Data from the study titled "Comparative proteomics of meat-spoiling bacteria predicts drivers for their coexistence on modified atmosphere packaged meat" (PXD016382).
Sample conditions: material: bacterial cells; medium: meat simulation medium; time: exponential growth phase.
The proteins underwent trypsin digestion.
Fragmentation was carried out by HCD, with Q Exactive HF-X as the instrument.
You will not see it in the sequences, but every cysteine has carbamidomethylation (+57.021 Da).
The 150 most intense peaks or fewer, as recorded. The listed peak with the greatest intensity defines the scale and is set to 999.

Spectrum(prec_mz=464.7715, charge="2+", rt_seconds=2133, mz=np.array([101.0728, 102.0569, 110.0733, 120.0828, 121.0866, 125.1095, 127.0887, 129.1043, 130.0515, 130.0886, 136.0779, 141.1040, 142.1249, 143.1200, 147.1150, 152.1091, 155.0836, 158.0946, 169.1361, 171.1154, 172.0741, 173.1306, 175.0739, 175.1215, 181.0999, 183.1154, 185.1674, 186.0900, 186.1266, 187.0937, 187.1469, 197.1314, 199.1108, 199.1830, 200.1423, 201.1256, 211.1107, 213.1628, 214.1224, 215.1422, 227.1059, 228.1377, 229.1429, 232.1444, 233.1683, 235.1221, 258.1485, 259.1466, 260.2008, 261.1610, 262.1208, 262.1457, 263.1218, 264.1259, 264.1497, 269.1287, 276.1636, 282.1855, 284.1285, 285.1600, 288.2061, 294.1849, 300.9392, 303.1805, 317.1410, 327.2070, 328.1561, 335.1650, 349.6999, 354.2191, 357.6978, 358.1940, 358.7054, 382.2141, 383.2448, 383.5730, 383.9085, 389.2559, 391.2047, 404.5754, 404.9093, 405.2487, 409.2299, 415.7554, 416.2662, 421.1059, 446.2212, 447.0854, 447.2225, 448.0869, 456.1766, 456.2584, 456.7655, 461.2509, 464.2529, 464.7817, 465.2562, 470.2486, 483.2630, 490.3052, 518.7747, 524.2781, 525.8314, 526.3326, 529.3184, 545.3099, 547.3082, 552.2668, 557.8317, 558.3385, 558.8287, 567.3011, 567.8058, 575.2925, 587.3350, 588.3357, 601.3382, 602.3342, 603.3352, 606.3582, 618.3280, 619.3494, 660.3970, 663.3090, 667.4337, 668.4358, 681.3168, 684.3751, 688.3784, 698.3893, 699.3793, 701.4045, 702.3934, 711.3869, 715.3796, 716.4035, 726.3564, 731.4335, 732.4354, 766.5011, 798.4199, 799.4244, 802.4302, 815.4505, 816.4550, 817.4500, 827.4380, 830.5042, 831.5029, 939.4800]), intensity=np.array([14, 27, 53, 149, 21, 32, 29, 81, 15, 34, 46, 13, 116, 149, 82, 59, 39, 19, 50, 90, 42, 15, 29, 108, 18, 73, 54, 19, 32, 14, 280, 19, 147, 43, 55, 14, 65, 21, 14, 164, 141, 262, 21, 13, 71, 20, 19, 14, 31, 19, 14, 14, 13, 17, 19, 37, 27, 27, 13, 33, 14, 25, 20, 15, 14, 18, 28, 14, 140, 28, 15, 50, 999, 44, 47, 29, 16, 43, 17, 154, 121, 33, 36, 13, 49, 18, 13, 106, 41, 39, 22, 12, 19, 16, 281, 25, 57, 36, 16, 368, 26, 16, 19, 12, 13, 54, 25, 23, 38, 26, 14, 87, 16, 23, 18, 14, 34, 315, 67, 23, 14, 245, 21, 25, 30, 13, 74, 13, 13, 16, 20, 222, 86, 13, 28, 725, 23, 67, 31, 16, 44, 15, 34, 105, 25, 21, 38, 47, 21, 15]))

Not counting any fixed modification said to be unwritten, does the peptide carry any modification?
No, there is none to report.

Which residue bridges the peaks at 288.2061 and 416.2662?
The gap amounts to 128.0601; the matching residue is glutamine (Q) at residue mass 128.0586.

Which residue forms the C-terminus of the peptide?
It is arginine (R).

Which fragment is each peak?
101.0728 immonium Q, 102.0569 immonium E, 158.0946 y_1-NH3, 175.1215 y_1, 200.1423 a_2, 211.1107 b_2-NH3, 228.1377 b_2, 229.1429 b_2 13C, 288.2061 y_2, 327.2070 b_3, 416.2662 y_3, 456.2584 precursor-NH3 2+, 545.3099 y_4, 602.3342 y_5, 603.3352 y_5 13C, 684.3751 y_6-NH3, 701.4045 y_6, 798.4199 y_7-NH3, 799.4244 y_7-NH3 13C, 815.4505 y_7, 816.4550 y_7 13C

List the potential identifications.
#1 LNVGEQIR | 0.99

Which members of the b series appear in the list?
b2 and b3.

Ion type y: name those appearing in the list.
y1, y2, y3, y4, y5, y6 and y7.

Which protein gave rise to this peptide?
ATP-dependent DNA helicase RecG (recG, A0A2X0SE01, Brochothrix thermosphacta), residues 107 to 114 (other genes whose proteins hold it: 1).

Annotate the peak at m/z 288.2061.
The peak at m/z 288.2061 is the ion y_2, which here means the last 2 residues (IR), charge 1+.